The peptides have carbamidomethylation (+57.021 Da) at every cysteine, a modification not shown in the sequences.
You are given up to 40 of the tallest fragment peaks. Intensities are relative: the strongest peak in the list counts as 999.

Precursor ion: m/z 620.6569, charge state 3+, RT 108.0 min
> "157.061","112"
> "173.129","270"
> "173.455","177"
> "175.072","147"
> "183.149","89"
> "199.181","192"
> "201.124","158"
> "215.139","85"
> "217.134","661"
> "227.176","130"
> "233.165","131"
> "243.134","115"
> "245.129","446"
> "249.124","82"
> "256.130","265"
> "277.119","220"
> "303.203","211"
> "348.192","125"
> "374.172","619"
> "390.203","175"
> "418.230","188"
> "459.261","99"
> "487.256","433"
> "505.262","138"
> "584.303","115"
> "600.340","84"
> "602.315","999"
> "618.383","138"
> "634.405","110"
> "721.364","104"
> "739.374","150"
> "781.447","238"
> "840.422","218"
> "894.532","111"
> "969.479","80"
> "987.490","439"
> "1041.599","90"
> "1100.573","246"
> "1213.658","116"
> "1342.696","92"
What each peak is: {"303.203": "y3 +GVK", "418.230": "y4 +D", "505.262": "y5 +S", "602.315": "y6 +P", "739.374": "y7 +H", "840.422": "y8 +T", "987.490": "y9 +F", "1100.573": "y10 +I", "1213.658": "y11 +L", "1342.696": "y12 +E", "175.072": "b2 +SS", "487.256": "y5-H2O", "584.303": "y6-H2O", "721.364": "y7-H2O", "969.479": "y9-H2O", "157.061": "b2-H2O", "256.130": "b3-H2O", "199.181": "int. LI-CO", "215.139": "int. EL-CO", "217.134": "int. PF-CO", "227.176": "int. LI", "243.134": "int. EL", "245.129": "int. PF", "249.124": "int. FT", "277.119": "int. FE", "374.172": "int. PFE", "390.203": "int. FEL", "600.340": "int. PFELI"}
Match: SSVPFELIFTHPSDGVK - 0.99
PTMs: none
Precursor mass error: +1.3 ppm
Intensity explained: 80%
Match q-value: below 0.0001
Protein: DUF4198 domain-containing protein (HMPREF0397_1623, D5REI8)
Organism: Fusobacterium nucleatum
Measured neutral mass: 1858.949 Da
Residues whose order the peaks leave open: V3-F5, G15-K17

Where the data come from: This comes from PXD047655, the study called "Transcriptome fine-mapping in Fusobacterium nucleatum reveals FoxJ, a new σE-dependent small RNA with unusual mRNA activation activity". In terms of species, the sample is from Fusobacterium nucleatum subsp. nucleatum ATCC 23726. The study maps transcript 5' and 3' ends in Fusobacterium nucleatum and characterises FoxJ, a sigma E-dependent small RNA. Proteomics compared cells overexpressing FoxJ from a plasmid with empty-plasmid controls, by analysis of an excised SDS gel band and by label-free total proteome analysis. The sample: strain: ATCC 23726; material: cells; genome: NZ_CP028109.1. The digestion used trypsin. Acquisition: HCD on Orbitrap Fusion.